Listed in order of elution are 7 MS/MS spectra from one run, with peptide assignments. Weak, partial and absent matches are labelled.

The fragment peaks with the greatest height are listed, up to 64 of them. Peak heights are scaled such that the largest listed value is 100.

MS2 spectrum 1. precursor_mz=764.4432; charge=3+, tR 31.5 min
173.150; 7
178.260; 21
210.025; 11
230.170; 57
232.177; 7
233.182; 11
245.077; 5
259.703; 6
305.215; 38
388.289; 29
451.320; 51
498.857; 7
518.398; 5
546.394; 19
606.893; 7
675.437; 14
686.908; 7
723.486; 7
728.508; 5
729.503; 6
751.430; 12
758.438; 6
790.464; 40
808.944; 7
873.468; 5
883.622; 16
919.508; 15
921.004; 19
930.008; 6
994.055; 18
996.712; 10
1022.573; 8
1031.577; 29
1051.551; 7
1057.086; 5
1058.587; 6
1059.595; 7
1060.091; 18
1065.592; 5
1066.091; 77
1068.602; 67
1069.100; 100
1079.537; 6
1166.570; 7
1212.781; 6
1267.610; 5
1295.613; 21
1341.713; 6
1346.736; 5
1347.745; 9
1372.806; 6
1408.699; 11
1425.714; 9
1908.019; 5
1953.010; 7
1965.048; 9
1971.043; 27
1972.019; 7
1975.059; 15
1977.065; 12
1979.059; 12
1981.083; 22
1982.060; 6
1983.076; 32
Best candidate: K[+304.2071]LEDEC[+57.0215]SELK[+304.2071]K[+304.2071]
Certainty: highly likely
Other possibilities: none
Modifications: a TMTpro tag on K1, carbamidomethylation on C6, a TMTpro tag on K10 and a TMTpro tag on K11
Precursor mass error: +2.3 ppm
Matched intensity: 33%
Cleavages seen: 10 of 10
Annotated peaks:
173.150; 7 unknown
178.260; 21 unknown
210.025; 11 unknown
230.170; 57 unknown
232.177; 7 unknown
233.182; 11 unknown
245.077; 5 unknown
259.703; 6 unknown
305.215; 38 cleaved tag
388.289; 29 unknown
451.320; 51 y1
498.857; 7 y3^2+
518.398; 5 a2
546.394; 19 b2
606.893; 7 y5^2+
675.437; 14 b3
686.908; 7 y6^2+
723.486; 7 unknown
728.508; 5 unknown
729.503; 6 unknown
751.430; 12 y7^2+
758.438; 6 prec-18^3+
790.464; 40 b4
808.944; 7 y8^2+
873.468; 5 y9^2+
883.622; 16 y2
919.508; 15 b5
921.004; 19 b10^2+
930.008; 6 y10^2+
994.055; 18 unknown
996.712; 10 y3
1022.573; 8 unknown
1031.577; 29 unknown
1051.551; 7 unknown
1057.086; 5 unknown
1058.587; 6 unknown
1059.595; 7 unknown
1060.091; 18 unknown
1065.592; 5 unknown
1066.091; 77 unknown
1068.602; 67 unknown
1069.100; 100 unknown
1079.537; 6 b6
1166.570; 7 b7
1212.781; 6 y5
1267.610; 5 a8
1295.613; 21 b8
1341.713; 6 unknown
1346.736; 5 unknown
1347.745; 9 unknown
1372.806; 6 y6
1408.699; 11 b9
1425.714; 9 unknown
1908.019; 5 unknown
1953.010; 7 unknown
1965.048; 9 unknown
1971.043; 27 unknown
1972.019; 7 unknown
1975.059; 15 unknown
1977.065; 12 unknown
1979.059; 12 unknown
1981.083; 22 unknown
1982.060; 6 unknown
1983.076; 32 unknown

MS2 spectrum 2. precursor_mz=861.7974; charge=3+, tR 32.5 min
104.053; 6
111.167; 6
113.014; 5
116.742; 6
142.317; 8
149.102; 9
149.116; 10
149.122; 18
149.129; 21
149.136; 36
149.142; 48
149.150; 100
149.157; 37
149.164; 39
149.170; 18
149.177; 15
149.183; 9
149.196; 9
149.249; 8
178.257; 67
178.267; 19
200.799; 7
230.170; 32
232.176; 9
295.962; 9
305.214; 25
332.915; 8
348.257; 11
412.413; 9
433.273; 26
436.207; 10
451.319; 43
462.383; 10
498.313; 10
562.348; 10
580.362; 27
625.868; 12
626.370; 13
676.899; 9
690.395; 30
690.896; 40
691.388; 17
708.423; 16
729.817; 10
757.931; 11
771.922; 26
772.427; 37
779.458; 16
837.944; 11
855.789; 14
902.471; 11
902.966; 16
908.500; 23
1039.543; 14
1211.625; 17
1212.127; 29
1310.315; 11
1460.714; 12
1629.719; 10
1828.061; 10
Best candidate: [+304.2071]-QK[+304.2071]EQQEYMEAQEK[+304.2071] as its M+2 isotope
Certainty: highly likely
Other possibilities: none
Modifications: a TMTpro tag on the N-terminus, a TMTpro tag on K2 and a TMTpro tag on K13
Matched intensity: 33%
Cleavages seen: 9 of 12
Annotated peaks:
104.053; 6 imm(M)
111.167; 6 unknown
113.014; 5 unknown
116.742; 6 unknown
142.317; 8 unknown
149.102; 9 unknown
149.116; 10 unknown
149.122; 18 unknown
149.129; 21 unknown
149.136; 36 unknown
149.142; 48 unknown
149.150; 100 unknown
149.157; 37 unknown
149.164; 39 unknown
149.170; 18 unknown
149.177; 15 unknown
149.183; 9 unknown
149.196; 9 unknown
149.249; 8 unknown
178.257; 67 unknown
178.267; 19 unknown
200.799; 7 unknown
230.170; 32 unknown
232.176; 9 unknown
295.962; 9 unknown
305.214; 25 cleaved tag
332.915; 8 unknown
348.257; 11 unknown
412.413; 9 unknown
433.273; 26 b1
436.207; 10 unknown
451.319; 43 y1
462.383; 10 unknown
498.313; 10 unknown
562.348; 10 y2-18
580.362; 27 y2
625.868; 12 b5^2+
626.370; 13 b5^2+ iso1
676.899; 9 unknown
690.395; 30 b6^2+
690.896; 40 b6^2+ iso1
691.388; 17 y3-17
708.423; 16 y3
729.817; 10 unknown
757.931; 11 unknown
771.922; 26 b7^2+
772.427; 37 b7^2+ iso1
779.458; 16 y4
837.944; 11 unknown
855.789; 14 unknown
902.471; 11 unknown
902.966; 16 unknown
908.500; 23 y5
1039.543; 14 y6
1211.625; 17 unknown
1212.127; 29 unknown
1310.315; 11 unknown
1460.714; 12 unknown
1629.719; 10 unknown
1828.061; 10 unknown

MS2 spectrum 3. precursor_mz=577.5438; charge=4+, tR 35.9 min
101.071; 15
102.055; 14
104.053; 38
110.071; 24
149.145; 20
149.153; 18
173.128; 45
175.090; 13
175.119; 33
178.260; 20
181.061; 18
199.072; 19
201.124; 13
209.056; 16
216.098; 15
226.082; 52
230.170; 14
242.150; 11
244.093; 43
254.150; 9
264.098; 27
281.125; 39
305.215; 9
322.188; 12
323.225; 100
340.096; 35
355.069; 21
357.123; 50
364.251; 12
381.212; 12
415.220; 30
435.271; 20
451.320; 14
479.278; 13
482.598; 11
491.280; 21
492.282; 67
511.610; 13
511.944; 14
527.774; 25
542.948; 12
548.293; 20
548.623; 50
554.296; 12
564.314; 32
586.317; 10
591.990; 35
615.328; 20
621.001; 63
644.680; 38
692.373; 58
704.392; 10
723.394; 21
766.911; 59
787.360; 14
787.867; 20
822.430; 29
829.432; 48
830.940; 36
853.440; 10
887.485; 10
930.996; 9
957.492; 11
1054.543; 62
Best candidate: [+304.2071]-ENMASLQSSPQHQELFR as its M+1 isotope
Certainty: highly likely
Other possibilities: none
Modifications: a TMTpro tag on the N-terminus
Matched intensity: 26%
Cleavages seen: 8 of 16
Annotated peaks:
101.071; 15 imm(Q)
102.055; 14 imm(E)
104.053; 38 imm(M)
110.071; 24 imm(H)
149.145; 20 unknown
149.153; 18 unknown
173.128; 45 unknown
175.090; 13 unknown
175.119; 33 y1
178.260; 20 unknown
181.061; 18 unknown
199.072; 19 unknown
201.124; 13 unknown
209.056; 16 unknown
216.098; 15 unknown
226.082; 52 unknown
230.170; 14 unknown
242.150; 11 unknown
244.093; 43 unknown
254.150; 9 unknown
264.098; 27 unknown
281.125; 39 unknown
305.215; 9 cleaved tag
322.188; 12 y2
323.225; 100 unknown
340.096; 35 unknown
355.069; 21 unknown
357.123; 50 unknown
364.251; 12 unknown
381.212; 12 unknown
415.220; 30 y6^2+
435.271; 20 y3
451.320; 14 unknown
479.278; 13 unknown
482.598; 11 unknown
491.280; 21 unknown
492.282; 67 unknown
511.610; 13 unknown
511.944; 14 unknown
527.774; 25 y8^2+
542.948; 12 unknown
548.293; 20 unknown
548.623; 50 unknown
554.296; 12 unknown
564.314; 32 y4
586.317; 10 unknown
591.990; 35 unknown
615.328; 20 unknown
621.001; 63 unknown
644.680; 38 unknown
692.373; 58 y5
704.392; 10 unknown
723.394; 21 unknown
766.911; 59 unknown
787.360; 14 unknown
787.867; 20 unknown
822.430; 29 unknown
829.432; 48 y6
830.940; 36 unknown
853.440; 10 unknown
887.485; 10 unknown
930.996; 9 unknown
957.492; 11 y7
1054.543; 62 y8

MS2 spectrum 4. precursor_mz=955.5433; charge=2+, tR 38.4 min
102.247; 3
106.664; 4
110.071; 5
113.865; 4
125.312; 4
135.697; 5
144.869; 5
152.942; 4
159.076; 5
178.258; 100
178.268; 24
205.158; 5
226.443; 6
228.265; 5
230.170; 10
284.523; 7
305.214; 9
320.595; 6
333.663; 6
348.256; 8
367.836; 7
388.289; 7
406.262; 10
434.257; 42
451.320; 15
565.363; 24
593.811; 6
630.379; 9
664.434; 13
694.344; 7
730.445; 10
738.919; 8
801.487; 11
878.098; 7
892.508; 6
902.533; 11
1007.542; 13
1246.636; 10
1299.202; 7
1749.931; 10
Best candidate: [+304.2071]-EPVVYDTHVNK[+304.2071] as its M+1 isotope
Certainty: almost certain
Other possibilities: none
Modifications: a TMTpro tag on the N-terminus and a TMTpro tag on K11
Matched intensity: 37%
Cleavages seen: 8 of 10
Annotated peaks:
102.247; 3 unknown
106.664; 4 unknown
110.071; 5 imm(H)
113.865; 4 unknown
125.312; 4 unknown
135.697; 5 unknown
144.869; 5 unknown
152.942; 4 unknown
159.076; 5 unknown
178.258; 100 unknown
178.268; 24 unknown
205.158; 5 unknown
226.443; 6 unknown
228.265; 5 unknown
230.170; 10 unknown
284.523; 7 unknown
305.214; 9 cleaved tag
320.595; 6 unknown
333.663; 6 unknown
348.256; 8 unknown
367.836; 7 unknown
388.289; 7 unknown
406.262; 10 a1
434.257; 42 b1
451.320; 15 y1
565.363; 24 y2
593.811; 6 unknown
630.379; 9 b3
664.434; 13 y3
694.344; 7 unknown
730.445; 10 unknown
738.919; 8 unknown
801.487; 11 y4
878.098; 7 unknown
892.508; 6 b5
902.533; 11 y5
1007.542; 13 b6
1246.636; 10 unknown
1299.202; 7 unknown
1749.931; 10 unknown

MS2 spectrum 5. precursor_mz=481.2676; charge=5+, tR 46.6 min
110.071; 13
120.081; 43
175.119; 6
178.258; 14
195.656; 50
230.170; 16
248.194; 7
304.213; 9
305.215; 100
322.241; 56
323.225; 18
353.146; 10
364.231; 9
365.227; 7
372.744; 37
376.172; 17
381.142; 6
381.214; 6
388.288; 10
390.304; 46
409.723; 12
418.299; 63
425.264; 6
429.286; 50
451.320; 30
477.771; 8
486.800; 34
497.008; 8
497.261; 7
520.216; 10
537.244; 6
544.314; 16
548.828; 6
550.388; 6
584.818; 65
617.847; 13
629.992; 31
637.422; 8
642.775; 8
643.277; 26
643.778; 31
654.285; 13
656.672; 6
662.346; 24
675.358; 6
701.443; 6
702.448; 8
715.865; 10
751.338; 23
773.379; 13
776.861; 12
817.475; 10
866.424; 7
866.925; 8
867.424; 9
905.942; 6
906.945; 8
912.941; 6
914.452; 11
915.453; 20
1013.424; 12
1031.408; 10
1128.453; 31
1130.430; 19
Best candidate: [+304.2071]-IPD[-18.0106]GERVDFDDIHRK[+304.2071]
Certainty: about even
Other possibilities: [+304.2071]-IPDGE[-18.0106]RVDFDDIHRK[+304.2071] (less likely)
The site of the modification is ambiguous.
Annotated peaks, taking the likeliest candidate:
110.071; 13 imm(H)
120.081; 43 imm(F)
175.119; 6 unknown
178.258; 14 unknown
195.656; 50 unknown
230.170; 16 unknown
248.194; 7 unknown
304.213; 9 y2^2+
305.215; 100 cleaved tag
322.241; 56 unknown
323.225; 18 unknown
353.146; 10 unknown
364.231; 9 y3-17^2+
365.227; 7 unknown
372.744; 37 y3^2+
376.172; 17 unknown
381.142; 6 int PD[-18.0106]GE
381.214; 6 unknown
388.288; 10 unknown
390.304; 46 a1
409.723; 12 unknown
418.299; 63 b1
425.264; 6 unknown
429.286; 50 y4^2+
451.320; 30 y1
477.771; 8 b6^2+
486.800; 34 y5^2+
497.008; 8 unknown
497.261; 7 unknown
520.216; 10 unknown
537.244; 6 int PD[-18.0106]GER
544.314; 16 y6^2+
548.828; 6 unknown
550.388; 6 unknown
584.818; 65 b8^2+
617.847; 13 y7^2+
629.992; 31 y13^3+
637.422; 8 unknown
642.775; 8 unknown
643.277; 26 unknown
643.778; 31 unknown
654.285; 13 unknown
656.672; 6 unknown
662.346; 24 y14^3+
675.358; 6 y8^2+
701.443; 6 unknown
702.448; 8 unknown
715.865; 10 b10^2+
751.338; 23 unknown
773.379; 13 b11^2+
776.861; 12 unknown
817.475; 10 unknown
866.424; 7 unknown
866.925; 8 unknown
867.424; 9 unknown
905.942; 6 unknown
906.945; 8 unknown
912.941; 6 unknown
914.452; 11 unknown
915.453; 20 unknown
1013.424; 12 unknown
1031.408; 10 unknown
1128.453; 31 unknown
1130.430; 19 unknown

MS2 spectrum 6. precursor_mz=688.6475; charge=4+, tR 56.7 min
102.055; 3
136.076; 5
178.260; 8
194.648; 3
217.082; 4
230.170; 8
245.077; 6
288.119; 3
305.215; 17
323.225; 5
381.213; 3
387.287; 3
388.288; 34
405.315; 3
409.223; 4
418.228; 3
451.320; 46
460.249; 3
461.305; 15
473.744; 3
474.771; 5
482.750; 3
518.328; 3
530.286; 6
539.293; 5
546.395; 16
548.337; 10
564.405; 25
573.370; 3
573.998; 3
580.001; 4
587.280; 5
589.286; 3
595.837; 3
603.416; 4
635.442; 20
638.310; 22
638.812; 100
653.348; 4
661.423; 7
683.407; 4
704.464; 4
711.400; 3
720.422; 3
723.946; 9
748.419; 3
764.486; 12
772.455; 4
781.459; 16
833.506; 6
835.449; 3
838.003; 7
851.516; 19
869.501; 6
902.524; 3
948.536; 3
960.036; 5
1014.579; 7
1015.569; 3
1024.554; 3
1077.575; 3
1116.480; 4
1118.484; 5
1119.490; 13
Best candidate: LK[+304.2071]GTEDELDK[+304.2071]YSEALK[+304.2071]
Certainty: almost certain
Other possibilities: none
Modifications: a TMTpro tag on K2, a TMTpro tag on K10 and a TMTpro tag on K16
Precursor mass error: +3.1 ppm
Matched intensity: 54%
Cleavages seen: 14 of 15
Annotated peaks:
102.055; 3 imm(E)
136.076; 5 imm(Y)
178.260; 8 unknown
194.648; 3 unknown
217.082; 4 int SE
230.170; 8 unknown
245.077; 6 int ED
288.119; 3 int GTE
305.215; 17 cleaved tag
323.225; 5 unknown
381.213; 3 unknown
387.287; 3 unknown
388.288; 34 unknown
405.315; 3 unknown
409.223; 4 unknown
418.228; 3 unknown
451.320; 46 y1
460.249; 3 unknown
461.305; 15 unknown
473.744; 3 unknown
474.771; 5 b6^2+
482.750; 3 unknown
518.328; 3 unknown
530.286; 6 b7-18^2+
539.293; 5 b7^2+
546.395; 16 b2
548.337; 10 int DK[+304.2071]
564.405; 25 y2
573.370; 3 unknown
573.998; 3 unknown
580.001; 4 b10^3+
587.280; 5 unknown
589.286; 3 unknown
595.837; 3 b8^2+
603.416; 4 b3
635.442; 20 y3
638.310; 22 unknown
638.812; 100 unknown
653.348; 4 b9^2+
661.423; 7 int LDK[+304.2071]
683.407; 4 int K[+304.2071]YS
704.464; 4 b4
711.400; 3 int DK[+304.2071]Y
720.422; 3 int K[+304.2071]GTE
723.946; 9 y7^2+
748.419; 3 unknown
764.486; 12 y4
772.455; 4 y8-18^2+
781.459; 16 y8^2+
833.506; 6 b5
835.449; 3 unknown
838.003; 7 y9^2+
851.516; 19 y5
869.501; 6 b10^2+
902.524; 3 y10^2+
948.536; 3 b6
960.036; 5 y11^2+
1014.579; 7 y6
1015.569; 3 unknown
1024.554; 3 y12^2+
1077.575; 3 b7
1116.480; 4 unknown
1118.484; 5 unknown
1119.490; 13 unknown

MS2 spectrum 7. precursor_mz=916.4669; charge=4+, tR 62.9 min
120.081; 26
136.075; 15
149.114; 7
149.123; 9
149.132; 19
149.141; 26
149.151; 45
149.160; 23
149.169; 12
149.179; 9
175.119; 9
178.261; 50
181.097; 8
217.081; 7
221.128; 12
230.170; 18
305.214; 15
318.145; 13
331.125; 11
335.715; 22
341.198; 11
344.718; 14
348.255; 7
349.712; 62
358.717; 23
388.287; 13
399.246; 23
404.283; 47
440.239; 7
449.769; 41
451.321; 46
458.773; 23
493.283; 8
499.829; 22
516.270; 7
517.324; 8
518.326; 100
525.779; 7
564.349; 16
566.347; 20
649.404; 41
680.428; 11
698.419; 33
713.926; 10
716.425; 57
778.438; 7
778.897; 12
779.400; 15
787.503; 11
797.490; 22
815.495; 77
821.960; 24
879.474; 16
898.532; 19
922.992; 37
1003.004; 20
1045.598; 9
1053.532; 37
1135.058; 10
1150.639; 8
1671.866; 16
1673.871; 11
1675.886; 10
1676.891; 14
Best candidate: [+304.2071]-VNPTVTFSENYTC[+57.0215]SDSEEGLEK[+304.2071]DK[+304.2071] as its M+1 isotope
Certainty: almost certain
Other possibilities: none
Modifications: a TMTpro tag on the N-terminus, carbamidomethylation on C13, a TMTpro tag on K22 and a TMTpro tag on K24
Matched intensity: 55%
Cleavages seen: 18 of 23
Annotated peaks:
120.081; 26 imm(F)
136.075; 15 imm(Y)
149.114; 7 unknown
149.123; 9 unknown
149.132; 19 unknown
149.141; 26 unknown
149.151; 45 unknown
149.160; 23 unknown
149.169; 12 unknown
149.179; 9 unknown
175.119; 9 unknown
178.261; 50 unknown
181.097; 8 unknown
217.081; 7 int SE
221.128; 12 unknown
230.170; 18 unknown
305.214; 15 cleaved tag
318.145; 13 unknown
331.125; 11 int SEN
335.715; 22 unknown
341.198; 11 unknown
344.718; 14 unknown
348.255; 7 unknown
349.712; 62 unknown
358.717; 23 unknown
388.287; 13 unknown
399.246; 23 unknown
404.283; 47 b1
440.239; 7 unknown
449.769; 41 unknown
451.321; 46 y1
458.773; 23 unknown
493.283; 8 unknown
499.829; 22 y3^2+
516.270; 7 unknown
517.324; 8 unknown
518.326; 100 b2
525.779; 7 unknown
564.349; 16 y4^2+
566.347; 20 y2
649.404; 41 y6^2+
680.428; 11 unknown
698.419; 33 b4-18
713.926; 10 y7^2+
716.425; 57 b4
778.438; 7 y8^2+
778.897; 12 unknown
779.400; 15 unknown
787.503; 11 a5
797.490; 22 b5-18
815.495; 77 b5
821.960; 24 y9^2+
879.474; 16 y10^2+
898.532; 19 b6-18
922.992; 37 y11^2+
1003.004; 20 y12^2+
1045.598; 9 b7-18
1053.532; 37 y13^2+
1135.058; 10 y14^2+
1150.639; 8 b8
1671.866; 16 unknown
1673.871; 11 unknown
1675.886; 10 unknown
1676.891; 14 unknown

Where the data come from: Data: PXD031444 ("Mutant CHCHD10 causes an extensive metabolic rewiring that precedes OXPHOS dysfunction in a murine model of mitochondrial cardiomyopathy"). Source organism: Mus musculus. Experimental condition: material: heart. The proteins had been digested by trypsin. Instrument used: Orbitrap Fusion Lumos. Fragmentation used: HCD.